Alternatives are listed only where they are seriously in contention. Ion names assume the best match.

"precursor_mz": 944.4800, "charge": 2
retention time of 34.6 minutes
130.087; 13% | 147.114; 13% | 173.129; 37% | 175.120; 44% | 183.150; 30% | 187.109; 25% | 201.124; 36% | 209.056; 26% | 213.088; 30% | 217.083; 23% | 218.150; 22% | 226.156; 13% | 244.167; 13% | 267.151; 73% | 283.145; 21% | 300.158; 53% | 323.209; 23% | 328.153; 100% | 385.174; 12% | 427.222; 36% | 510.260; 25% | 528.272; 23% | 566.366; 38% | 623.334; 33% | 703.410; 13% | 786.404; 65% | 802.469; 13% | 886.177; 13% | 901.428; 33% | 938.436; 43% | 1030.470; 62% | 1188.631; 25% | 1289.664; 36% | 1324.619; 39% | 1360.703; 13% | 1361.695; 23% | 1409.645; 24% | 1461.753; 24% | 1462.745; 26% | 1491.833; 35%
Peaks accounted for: y1 = 147.114; y2 = 218.150; y6 = 703.410; y7 = 802.469; y10 = 1188.631; y11 = 1289.664; y12 = 1360.703; y13 = 1461.753; b3 = 328.153; b4 = 427.222; b5 = 528.272; y1-NH3 = 130.087; y2-NH3 = 201.124; b5-H2O = 510.260; a3 = 300.158; y13 isotope = 1462.745
Best hit: [Formyl]-EGIVTATEQEVKEDIAK (90%)
Precursor error: -1.0 ppm
Explained intensity: 38%
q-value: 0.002
Organism: Homo sapiens
Precursor neutral mass: 1886.945 Da
Order taken from the database: E1-I3, E8-E10, K12-I15

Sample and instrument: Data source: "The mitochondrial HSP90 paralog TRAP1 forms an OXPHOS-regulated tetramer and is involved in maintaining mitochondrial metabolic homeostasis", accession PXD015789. Biological source: Homo sapiens. Experimental condition: strain: HEK293T; material: mitochondrial lysate pull-down; treatment: bait: TRAP1 wild type. Proteolysis was carried out with trypsin. Peptides were fragmented with HCD and the spectra were recorded on Q Exactive.